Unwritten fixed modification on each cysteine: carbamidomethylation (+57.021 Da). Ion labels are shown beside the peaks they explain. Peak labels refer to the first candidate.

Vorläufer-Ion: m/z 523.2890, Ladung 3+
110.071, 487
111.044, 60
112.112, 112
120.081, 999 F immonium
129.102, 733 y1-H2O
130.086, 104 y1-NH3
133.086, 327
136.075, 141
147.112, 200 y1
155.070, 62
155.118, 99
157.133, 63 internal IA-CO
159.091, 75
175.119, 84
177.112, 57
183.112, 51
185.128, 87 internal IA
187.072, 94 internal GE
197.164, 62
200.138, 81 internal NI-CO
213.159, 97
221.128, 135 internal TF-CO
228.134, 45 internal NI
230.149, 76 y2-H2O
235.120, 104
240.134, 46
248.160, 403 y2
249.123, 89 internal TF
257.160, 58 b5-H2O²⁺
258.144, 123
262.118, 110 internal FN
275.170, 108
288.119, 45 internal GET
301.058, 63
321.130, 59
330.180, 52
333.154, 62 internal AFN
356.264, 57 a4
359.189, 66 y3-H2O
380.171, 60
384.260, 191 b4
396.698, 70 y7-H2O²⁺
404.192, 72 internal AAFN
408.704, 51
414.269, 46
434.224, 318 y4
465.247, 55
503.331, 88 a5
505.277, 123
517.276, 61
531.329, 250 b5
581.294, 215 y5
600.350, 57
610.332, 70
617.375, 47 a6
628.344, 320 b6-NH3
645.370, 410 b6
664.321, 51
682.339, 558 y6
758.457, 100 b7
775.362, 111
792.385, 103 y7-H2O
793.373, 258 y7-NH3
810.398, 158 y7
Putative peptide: KIAAFNIQTFGETK, probability 99%
Calculated mass: 1566.8406 Da
Precursor error: +2.9 ppm
Explained intensity: 69%
Cleavages seen: 9 of 13
Protein: Deoxyribonuclease-1 (DNASE1, P24855)
Protein's organism: Homo sapiens
Order not shown by the fragments: K1-A4, G11-E12

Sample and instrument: Taxonomy: Homo sapiens. The study characterises the normal human urinary proteome and endogenous peptidome as a reference for biomarker discovery. Urine from six healthy individuals was separated by ultrafiltration into a protein fraction and an endogenous peptide fraction, which were each fractionated and analysed by LC-MS/MS in duplicate injections. The sample: material: urine; clinical group: healthy; extract: protein fraction (ultrafiltration retentate, digested); fraction: fraction 7-9; method: LC-MS/MS, Q Exactive. Frag. method: HCD.